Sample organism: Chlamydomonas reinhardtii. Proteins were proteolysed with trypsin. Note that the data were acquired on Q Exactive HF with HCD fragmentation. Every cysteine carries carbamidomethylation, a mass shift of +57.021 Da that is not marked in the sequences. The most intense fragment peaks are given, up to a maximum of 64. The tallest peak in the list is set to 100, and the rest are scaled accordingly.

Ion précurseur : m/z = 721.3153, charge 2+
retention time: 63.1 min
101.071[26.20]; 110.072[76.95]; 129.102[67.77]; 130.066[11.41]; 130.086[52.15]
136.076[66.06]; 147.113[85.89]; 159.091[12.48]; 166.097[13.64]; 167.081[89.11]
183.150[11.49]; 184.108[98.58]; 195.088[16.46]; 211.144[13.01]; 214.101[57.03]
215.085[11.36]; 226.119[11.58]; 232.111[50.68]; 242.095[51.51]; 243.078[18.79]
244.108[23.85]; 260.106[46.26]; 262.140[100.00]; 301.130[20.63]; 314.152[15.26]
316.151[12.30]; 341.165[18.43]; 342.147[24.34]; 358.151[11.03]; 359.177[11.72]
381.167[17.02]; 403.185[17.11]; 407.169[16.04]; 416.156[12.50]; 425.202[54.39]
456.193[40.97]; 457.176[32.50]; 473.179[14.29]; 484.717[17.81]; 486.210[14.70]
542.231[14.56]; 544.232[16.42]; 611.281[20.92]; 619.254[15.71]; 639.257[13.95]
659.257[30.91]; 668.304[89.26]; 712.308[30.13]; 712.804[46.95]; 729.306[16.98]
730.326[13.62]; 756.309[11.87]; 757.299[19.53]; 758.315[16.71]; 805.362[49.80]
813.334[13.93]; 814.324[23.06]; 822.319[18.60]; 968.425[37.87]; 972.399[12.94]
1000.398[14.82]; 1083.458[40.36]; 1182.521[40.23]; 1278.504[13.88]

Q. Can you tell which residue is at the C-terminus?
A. K, lysine.

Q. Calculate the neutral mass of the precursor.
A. The m/z less the proton mass (1.00728), all multiplied by 2, is 1440.616 Da.

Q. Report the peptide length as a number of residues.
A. It contains 11 residues.

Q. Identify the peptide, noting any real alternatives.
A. {"QMVDYHGWYDK": 0.99}

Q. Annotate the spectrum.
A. y2 (262.14), y5 (668.30), y1 (147.11), imm. H (110.07), y1-H2O (129.10), imm. Y (136.08), y3 (425.20), y1-NH3 (130.09), b2-H2O (242.10), a2 (232.11), y6 (805.36), precursor-NH3^2 (712.80), b2 (260.11), b4-H2O (456.19), y8 (1083.46), y9 (1182.52), y7 (968.43), b4-NH3 (457.18), precursor-H2O^2 (712.31), a1 (101.07), b3-NH3 (342.15), internal GW (244.11), b7-NH3 (814.32), y4 (611.28), internal YH (301.13), b6-NH3 (757.30), b2-NH3 (243.08), b3-H2O (341.17), y7^2 (484.72), y6^2 (403.19), internal HGW (381.17), internal HG (195.09), internal YHGW (544.23), b7-H2O^2 (407.17), b5-H2O (619.25), b8-NH3 (1000.40), y8^2 (542.23), internal DYHG (473.18), b10-H2O^2 (639.26), b7-H2O (813.33), internal DYH (416.16), imm. W (159.09), b6-H2O (756.31), b3 (359.18), internal YHG (358.15)

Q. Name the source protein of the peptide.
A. Dynein beta chain, flagellar outer arm (ODA4, Q39565), residues 2618 to 2628; number of other genes with the same peptide: 1.

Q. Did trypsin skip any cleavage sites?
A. None.